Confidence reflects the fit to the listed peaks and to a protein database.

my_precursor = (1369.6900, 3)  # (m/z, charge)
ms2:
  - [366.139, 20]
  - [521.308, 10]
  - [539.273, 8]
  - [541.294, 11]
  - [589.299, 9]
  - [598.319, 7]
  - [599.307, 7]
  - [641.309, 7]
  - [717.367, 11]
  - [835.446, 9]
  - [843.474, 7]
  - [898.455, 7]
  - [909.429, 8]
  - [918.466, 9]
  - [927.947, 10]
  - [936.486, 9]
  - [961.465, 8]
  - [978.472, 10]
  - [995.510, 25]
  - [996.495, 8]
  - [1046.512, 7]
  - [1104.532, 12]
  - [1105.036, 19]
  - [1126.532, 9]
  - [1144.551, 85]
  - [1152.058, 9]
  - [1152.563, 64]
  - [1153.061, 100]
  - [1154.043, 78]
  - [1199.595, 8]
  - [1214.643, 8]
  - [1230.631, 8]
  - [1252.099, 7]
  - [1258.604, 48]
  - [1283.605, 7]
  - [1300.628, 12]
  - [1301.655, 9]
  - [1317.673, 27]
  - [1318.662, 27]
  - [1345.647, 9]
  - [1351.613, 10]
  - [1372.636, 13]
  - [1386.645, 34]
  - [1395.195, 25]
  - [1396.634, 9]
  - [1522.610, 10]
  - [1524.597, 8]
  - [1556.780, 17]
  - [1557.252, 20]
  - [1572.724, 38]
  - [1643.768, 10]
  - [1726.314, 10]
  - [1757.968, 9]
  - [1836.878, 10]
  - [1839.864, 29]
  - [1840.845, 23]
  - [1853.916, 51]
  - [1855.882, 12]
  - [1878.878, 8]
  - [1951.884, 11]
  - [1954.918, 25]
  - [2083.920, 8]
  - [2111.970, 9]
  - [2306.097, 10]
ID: SAPVPVTTQNPPGAPPNVLWQTPLAWQNPSGWQNQTAR at M+1
Est. probability: 50%
Lower-ranked matches: SAPVPVTTQN[Deamidated]PPGAPPNVLWQTPLAWQNPSGWQNQTAR 20%; SAPVPVTTQ[Deamidated]NPPGAPPNVLWQTPLAWQNPSGWQNQTAR 15%
Protein match: Melanoma-associated antigen D1 (MAGED1, Q9Y5V3) | Protein positions: 277-314
Peak assignments (first sequence): 589.299 = y(5), 717.367 = y(6), 1144.551 = y(10), 1258.604 = y(11), 1386.645 = y(12), 1572.724 = y(13), 1643.768 = y(14), 1853.916 = y(16), 1954.918 = y(17), 1395.195 = y(24)^2+, 995.510 = b(10), 1317.673 = b(14), 1126.532 = y(10)-H2O, 1836.878 = y(16)-NH3, 918.466 = y(16)-H2O^2+, 978.472 = b(10)-NH3, 1300.628 = b(14)-NH3, 521.308 = internal-PPNVL

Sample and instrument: Taxonomy: Homo sapiens. Recorded for this sample: strain: OVISE; material: cultured cells; genotype: ARID1A mutant with tet-inducible wild-type ARID1A; treatment: vehicle (DMSO); time: 96 h; medium: RPMI 1640 with 10% fetal calf serum. Proteolysis: trypsin. Fragmentation was done with HCD.